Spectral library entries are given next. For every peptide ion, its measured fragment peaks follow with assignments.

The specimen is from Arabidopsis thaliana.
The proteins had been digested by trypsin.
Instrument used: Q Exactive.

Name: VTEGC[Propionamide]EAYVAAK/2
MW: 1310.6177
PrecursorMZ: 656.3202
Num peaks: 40
128.108 45
129.103 90 y1-H2O
130.087 30 y1-NH3
136.076 32 Y immonium
143.118 29 int(VA-CO)
147.060 19
147.113 60 y1
171.114 52 int(VA)
173.130 73 a2
175.121 37
183.114 69 b2-H2O
201.125 56 b2
203.104 33 int(TE-CO)
207.115 19
218.151 44 y2
223.156 18
231.099 35 int(TE)
244.167 19
270.182 19
285.157 20
289.188 58 y3
312.157 19 b3-H2O
341.221 36
343.109 24
371.193 18
388.257 42 y4
391.238 49
507.265 22
543.188 19
551.321 25 y5
622.364 45 y6
628.346 19
741.384 88
751.403 46 y7
925.444 24 y8
982.474 100 y9
984.469 18
1042.464 20
1111.514 61 y10
1212.566 20 y11
How sure: 0.90

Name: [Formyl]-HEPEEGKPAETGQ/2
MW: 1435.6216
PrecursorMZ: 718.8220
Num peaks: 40
129.103 30
130.086 10
147.077 16 y1
147.114 19
166.062 100 b1
175.120 21
199.109 10
204.099 12 y2
249.100 18
258.146 10
267.110 48 a2
270.110 39
276.157 10
277.095 22 b2-H2O
282.146 14
288.120 27 y3-NH3
295.105 93 b2
298.141 14 int(PAE)
307.144 63
333.177 67
356.145 10 int(EPE)
369.176 41
387.190 16
395.232 18
413.239 15
420.228 23
432.250 23
444.211 34 int(EEGK)
519.279 17
521.276 14
539.272 11
541.262 24 int(PEEGK)
573.267 13
602.282 47 y6
618.324 14
675.352 29
701.357 52
709.812 21 prec-H2O^2
787.396 16 y8
1142.537 77 y11
How sure: 0.85

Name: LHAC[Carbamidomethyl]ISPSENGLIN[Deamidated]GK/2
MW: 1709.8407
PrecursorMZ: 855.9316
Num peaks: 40
120.082 5
126.056 5
129.103 31 y1-H2O
130.087 10 y1-NH3
138.056 5
147.114 14 y1
166.062 24
175.121 12
178.134 5
204.088 5
204.136 36 y2
209.105 6 int(HA)
223.157 19 a2
234.124 26
251.151 100 b2
319.163 43 y3
322.189 45 b3
432.248 16 y4
482.223 22 b4
595.306 16 b5
602.358 5 y6
664.324 6 b6-H2O
682.332 14 b6
711.365 5
716.395 11 y7
798.399 5
799.388 16 y15^2
802.406 12
826.390 9
846.437 5
932.473 5 y9
1029.524 34 y10
1081.525 6
1116.560 32 y11
1166.523 10 b11
1229.638 6 y12
1279.612 12 b12
1389.675 15 y13
1392.686 10 b13
1460.697 22 y14
How sure: 0.99